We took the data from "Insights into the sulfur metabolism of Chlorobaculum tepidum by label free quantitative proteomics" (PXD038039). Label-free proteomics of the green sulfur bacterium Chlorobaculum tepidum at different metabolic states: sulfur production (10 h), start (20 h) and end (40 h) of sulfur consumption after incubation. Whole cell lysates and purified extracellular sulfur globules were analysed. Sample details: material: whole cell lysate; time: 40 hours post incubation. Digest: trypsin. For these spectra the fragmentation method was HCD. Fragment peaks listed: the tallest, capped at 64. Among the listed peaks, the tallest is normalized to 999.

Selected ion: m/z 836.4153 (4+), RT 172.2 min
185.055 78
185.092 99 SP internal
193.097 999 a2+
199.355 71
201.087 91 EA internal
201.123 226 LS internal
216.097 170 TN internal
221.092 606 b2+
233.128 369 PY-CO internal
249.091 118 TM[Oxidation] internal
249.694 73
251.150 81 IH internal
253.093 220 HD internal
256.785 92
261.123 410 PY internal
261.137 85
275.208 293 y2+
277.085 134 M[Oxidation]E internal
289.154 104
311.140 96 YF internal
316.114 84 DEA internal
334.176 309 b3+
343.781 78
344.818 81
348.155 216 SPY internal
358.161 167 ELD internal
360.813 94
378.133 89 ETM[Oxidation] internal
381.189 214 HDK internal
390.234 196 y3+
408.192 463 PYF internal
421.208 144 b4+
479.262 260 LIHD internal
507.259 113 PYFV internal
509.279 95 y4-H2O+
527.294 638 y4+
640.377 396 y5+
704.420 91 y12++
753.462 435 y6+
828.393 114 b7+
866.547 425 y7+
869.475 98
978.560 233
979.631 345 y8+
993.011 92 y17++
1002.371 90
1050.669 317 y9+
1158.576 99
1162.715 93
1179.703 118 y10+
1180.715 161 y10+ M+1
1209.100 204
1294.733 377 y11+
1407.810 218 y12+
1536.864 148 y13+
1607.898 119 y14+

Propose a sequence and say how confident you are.
GYLSPYFVTNSETM[Oxidation]EAELDEALILIHDKK (0.99)